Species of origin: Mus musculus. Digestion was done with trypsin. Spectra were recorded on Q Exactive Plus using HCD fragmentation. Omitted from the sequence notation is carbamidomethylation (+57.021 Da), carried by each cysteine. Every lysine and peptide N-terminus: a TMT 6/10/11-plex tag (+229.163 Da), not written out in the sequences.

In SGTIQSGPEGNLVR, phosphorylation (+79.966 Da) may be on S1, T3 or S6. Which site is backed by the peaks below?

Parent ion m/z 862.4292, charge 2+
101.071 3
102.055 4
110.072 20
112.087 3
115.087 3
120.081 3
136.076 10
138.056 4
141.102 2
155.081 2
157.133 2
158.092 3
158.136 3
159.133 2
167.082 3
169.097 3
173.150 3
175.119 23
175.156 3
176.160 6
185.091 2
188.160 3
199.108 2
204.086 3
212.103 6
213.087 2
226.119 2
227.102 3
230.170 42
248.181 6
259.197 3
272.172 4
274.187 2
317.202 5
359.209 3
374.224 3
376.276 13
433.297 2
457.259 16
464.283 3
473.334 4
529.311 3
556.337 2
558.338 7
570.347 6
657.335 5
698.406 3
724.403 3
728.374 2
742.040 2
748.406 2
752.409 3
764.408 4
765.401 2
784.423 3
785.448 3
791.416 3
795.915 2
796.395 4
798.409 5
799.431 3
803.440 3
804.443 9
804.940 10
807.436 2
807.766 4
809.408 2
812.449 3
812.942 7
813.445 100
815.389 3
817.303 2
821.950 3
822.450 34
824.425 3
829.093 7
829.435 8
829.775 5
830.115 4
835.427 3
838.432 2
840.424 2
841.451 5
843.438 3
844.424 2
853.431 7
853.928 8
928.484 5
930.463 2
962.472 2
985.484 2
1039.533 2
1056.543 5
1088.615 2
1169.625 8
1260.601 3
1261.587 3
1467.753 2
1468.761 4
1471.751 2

Answer: T3 (SGT(ph)IQSGPEGNLVR). Fits T3, not S1: b1 at 317.202 and b2 at 374.224. A fit to y9 at 928.484, y10 at 1056.543 and y11 at 1169.625 is obtained with T3 and not with S6.

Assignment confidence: high
Fragment matches:
101.071: immonium Q
102.055: immonium E
112.087: immonium R-NH3
158.092: y1-NH3
175.119: y1
230.170: intact tag
274.187: y2
317.202: b1
374.224: b2
457.259: b3-H3PO4
558.338: y5
570.347: b4-H3PO4
698.406: b5-H3PO4
784.423: y7
813.445: parent-H3PO4++
824.425: y8-NH3
841.451: y8
853.431: parent-H2O++
853.928: parent-NH3++
928.484: y9
1056.543: y10
1169.625: y11